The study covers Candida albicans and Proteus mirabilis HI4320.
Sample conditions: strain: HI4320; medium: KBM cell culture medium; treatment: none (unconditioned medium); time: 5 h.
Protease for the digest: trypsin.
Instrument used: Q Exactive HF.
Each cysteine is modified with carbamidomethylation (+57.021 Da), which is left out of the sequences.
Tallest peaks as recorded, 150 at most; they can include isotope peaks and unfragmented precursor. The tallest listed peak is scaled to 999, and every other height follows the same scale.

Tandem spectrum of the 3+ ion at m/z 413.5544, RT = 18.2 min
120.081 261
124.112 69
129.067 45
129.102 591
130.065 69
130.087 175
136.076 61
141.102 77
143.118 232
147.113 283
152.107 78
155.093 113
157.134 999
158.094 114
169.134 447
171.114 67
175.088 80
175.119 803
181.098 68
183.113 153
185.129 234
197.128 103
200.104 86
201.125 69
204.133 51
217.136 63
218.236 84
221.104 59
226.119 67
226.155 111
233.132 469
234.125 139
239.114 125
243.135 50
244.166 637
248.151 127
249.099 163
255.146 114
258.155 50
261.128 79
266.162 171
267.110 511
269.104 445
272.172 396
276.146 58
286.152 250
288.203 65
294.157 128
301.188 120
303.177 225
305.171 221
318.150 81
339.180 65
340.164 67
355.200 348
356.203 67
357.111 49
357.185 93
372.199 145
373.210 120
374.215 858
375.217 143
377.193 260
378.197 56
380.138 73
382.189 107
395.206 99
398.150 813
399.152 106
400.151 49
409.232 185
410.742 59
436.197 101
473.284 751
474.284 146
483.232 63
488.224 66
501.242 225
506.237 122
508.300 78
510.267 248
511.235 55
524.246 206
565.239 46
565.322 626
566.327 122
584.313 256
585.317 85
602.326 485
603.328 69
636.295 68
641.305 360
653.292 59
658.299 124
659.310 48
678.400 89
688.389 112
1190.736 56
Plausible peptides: {"HKEEIEVAQR": "confident"}
Mods: none
Molecular formula: C52H87N17O18
Monoisotopic mass: 1237.6415 Da
Explained intensity: 29%
Bond coverage: 8 of 9
Protein match: 7-cyano-7-deazaguanine synthase (queC, B4EU60)
Position in protein: 39-48
Species: Proteus mirabilis
Measured neutral mass: 1237.641 Da
Order not shown by the fragments: H1-K2
Ion assignments: 374.215 -> y(3) | 175.119 -> y(1) | 473.284 -> y(4) | 602.326 -> y(5) | 377.193 -> b(3)-H2O | 584.313 -> y(5)-H2O | 286.152 -> y(2)-NH3 | 303.177 -> y(2) | 524.246 -> b(4) | 266.162 -> b(2) | 474.284 -> y(4) iso1 | 375.217 -> y(3) iso1 | 248.151 -> b(2)-H2O | 506.237 -> b(4)-H2O | 158.094 -> y(1)-NH3 | 395.206 -> b(3) | 357.185 -> y(3)-NH3 | 585.317 -> y(5)-H2O iso1 | 603.328 -> y(5) iso1 | 356.203 -> y(3)-H2O | 378.197 -> b(3)-H2O iso1
Likely co-fragmented peptide: M(ox)IGVHPR (2+), giving 261.128 -> b(2) | 272.172 -> y(2) | 318.150 -> b(3) | 409.232 -> y(3) | 508.300 -> y(4) | 565.322 -> y(5) | 678.400 -> y(6)